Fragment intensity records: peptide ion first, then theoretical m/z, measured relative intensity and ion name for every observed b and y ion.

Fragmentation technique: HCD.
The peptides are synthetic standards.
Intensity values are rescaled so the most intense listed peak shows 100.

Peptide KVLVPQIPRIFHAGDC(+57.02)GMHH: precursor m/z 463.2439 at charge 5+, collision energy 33
156.077 [100] = y1+;
228.171 [5] = b2+;
241.102 [1] = y4++;
293.136 [10] = y2+;
321.118 [5] = y5++;
341.255 [14] = b3+;
378.631 [2] = y6++;
407.142 [4] = y7++;
424.176 [4] = y3+;
440.323 [14] = b4+;
442.661 [6] = y8++;
481.198 [8] = y4+;
511.190 [3] = y9++;
512.231 [11] = y13+++;
537.376 [2] = b5+;
549.926 [4] = y14+++;
557.995 [2] = b15+++;
572.882 [1] = b10++;
592.612 [3] = y15+++;
624.963 [27] = y16+++;
646.416 [3] = b11++;
657.986 [1] = y17+++;
665.434 [3] = b6+;
767.843 [10] = y13++;
813.277 [7] = y7+;
824.385 [6] = y14++;
884.314 [6] = y8+;
888.414 [4] = y15++;
936.941 [3] = y16++

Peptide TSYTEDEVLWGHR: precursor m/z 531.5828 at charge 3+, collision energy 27
175.119 [9] = y1+;
189.087 [45] = b2+;
278.143 [9] = y4++;
312.178 [5] = y2+;
334.685 [10] = y5++;
352.150 [3] = b3+;
369.199 [46] = y3+;
384.219 [3] = y6++;
448.741 [3] = y7++;
453.198 [2] = b4+;
506.254 [8] = y8++;
555.279 [65] = y4+;
570.775 [22] = y9++;
582.241 [1] = b5+;
621.299 [70] = y10++;
668.363 [40] = y5+;
697.268 [2] = b6+;
702.831 [100] = y11++;
746.347 [29] = y12++;
767.431 [11] = y6+;
826.310 [5] = b7+;
896.474 [5] = y7+;
925.379 [3] = b8+;
1011.501 [10] = y8+;
1140.543 [7] = y9+;
1241.591 [2] = y10+

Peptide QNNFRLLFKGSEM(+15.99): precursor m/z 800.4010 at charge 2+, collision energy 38
166.053 [100] = y1+;
243.109 [17] = b2+;
295.096 [15] = y2+;
357.152 [7] = b3+;
382.128 [7] = y3+;
387.206 [5] = b6++;
439.149 [4] = y4+;
443.748 [5] = b7++;
567.244 [12] = y5+;
609.841 [12] = b10++;
653.357 [9] = b11++;
660.321 [24] = b5+;
714.313 [6] = y6+;
773.405 [18] = b6+;
886.489 [44] = b7+;
1033.558 [67] = b8+;
1161.653 [44] = b9+;
1218.674 [5] = b10+